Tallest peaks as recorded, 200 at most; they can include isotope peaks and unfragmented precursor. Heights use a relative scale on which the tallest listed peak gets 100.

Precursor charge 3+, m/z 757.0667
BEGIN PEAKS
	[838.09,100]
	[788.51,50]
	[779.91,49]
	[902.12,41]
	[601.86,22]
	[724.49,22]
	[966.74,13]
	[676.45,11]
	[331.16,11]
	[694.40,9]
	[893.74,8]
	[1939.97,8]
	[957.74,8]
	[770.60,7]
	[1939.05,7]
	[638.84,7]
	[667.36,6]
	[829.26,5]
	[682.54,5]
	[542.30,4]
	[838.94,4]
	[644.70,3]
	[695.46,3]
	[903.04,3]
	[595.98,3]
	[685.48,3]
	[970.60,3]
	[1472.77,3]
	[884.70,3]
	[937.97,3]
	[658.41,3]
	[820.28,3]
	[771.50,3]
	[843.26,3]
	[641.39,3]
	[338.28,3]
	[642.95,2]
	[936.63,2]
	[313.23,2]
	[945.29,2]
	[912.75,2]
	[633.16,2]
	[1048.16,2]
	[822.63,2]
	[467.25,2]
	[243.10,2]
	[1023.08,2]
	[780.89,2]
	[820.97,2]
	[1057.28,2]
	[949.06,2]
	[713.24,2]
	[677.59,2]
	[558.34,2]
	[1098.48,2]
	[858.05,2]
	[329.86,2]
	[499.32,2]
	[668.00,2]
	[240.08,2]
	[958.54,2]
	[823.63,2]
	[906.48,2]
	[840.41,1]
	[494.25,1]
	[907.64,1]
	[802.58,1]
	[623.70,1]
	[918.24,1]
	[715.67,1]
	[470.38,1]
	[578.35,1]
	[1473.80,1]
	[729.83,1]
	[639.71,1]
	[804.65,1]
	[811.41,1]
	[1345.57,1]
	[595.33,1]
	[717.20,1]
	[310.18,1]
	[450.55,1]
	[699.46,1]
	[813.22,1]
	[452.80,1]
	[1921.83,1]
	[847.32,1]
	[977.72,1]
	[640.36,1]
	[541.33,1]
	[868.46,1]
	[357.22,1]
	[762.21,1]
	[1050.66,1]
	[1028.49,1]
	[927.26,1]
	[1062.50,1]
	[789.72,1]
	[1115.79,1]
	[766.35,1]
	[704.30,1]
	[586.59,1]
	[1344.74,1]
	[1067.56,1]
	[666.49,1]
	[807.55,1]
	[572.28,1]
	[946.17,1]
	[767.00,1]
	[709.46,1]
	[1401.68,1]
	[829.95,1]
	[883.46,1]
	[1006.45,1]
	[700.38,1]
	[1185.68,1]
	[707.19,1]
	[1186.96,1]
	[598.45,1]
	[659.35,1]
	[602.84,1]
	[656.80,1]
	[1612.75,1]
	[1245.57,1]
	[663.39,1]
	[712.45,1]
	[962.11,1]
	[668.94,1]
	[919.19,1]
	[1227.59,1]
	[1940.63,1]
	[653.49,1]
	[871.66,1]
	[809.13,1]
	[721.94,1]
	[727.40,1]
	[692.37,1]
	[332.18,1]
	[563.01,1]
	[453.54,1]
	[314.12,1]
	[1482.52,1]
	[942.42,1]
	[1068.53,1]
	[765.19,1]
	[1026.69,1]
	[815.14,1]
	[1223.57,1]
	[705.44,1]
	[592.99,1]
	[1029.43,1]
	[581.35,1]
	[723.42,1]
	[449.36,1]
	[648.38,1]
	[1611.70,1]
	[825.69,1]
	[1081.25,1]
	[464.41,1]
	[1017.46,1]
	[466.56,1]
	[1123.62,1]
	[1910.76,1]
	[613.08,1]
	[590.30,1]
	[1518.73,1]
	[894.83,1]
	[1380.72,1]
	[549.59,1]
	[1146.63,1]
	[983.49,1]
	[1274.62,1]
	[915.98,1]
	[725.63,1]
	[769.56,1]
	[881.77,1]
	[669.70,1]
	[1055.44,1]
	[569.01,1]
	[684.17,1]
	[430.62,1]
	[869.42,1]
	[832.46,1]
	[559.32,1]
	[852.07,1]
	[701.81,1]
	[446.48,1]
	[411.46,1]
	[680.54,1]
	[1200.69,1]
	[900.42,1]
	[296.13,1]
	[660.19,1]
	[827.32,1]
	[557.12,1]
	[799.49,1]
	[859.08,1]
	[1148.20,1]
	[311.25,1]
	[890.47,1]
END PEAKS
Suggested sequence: [Gln->pyro-Glu]-QLLEKVQNMSQSIEVLDRR
Match confidence: 99%
Modified residues: cyclisation to pyroglutamate on the N-terminus
Molecular formula: C96H165N29O32S
Explained intensity: 57%
Cleavages seen: 12 of 18
Fragment annotation:
313.23 y2-H2O
331.16 y2
338.28 b3
467.25 b4
542.30 y4-NH3
601.86 y10^2 or y15^3
641.39 y5-NH3
644.70 y16^3
658.41 y5
659.35 y5 13C
667.36 y11^2
676.45 b6-H2O or b12-H2O^2
682.54 y17^3
685.48 b12^2
694.40 b6
695.46 b6 13C
724.49 y12^2
788.51 y13^2
822.63 b7
838.09 y14^2
893.74 y15-NH3^2
902.12 y15^2
912.75 b16^2
936.63 b8
966.74 y16^2
1048.16 b18^2
1939.05 b17
1939.97 b17 13C

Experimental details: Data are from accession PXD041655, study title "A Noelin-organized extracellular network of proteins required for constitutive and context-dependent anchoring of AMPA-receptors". Species listed for the study: Mus musculus and Rattus norvegicus. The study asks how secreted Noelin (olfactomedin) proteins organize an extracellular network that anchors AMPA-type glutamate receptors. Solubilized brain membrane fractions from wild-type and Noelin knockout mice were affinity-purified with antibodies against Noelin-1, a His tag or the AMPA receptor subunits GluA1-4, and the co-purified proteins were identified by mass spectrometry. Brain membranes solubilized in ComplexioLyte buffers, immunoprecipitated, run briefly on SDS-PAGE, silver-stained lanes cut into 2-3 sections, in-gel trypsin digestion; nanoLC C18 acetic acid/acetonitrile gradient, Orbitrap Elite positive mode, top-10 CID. Sample details: method: Orbitrap Elite, nanoLC-MS/MS, CID top-10, positive; genotype: wild type; treatment: affinity purification with anti-His-tag antibody. The proteins were cleaved with trypsin. Fragmentation = CID. Low-resolution MS/MS; allow 0.5 m/z on fragment masses.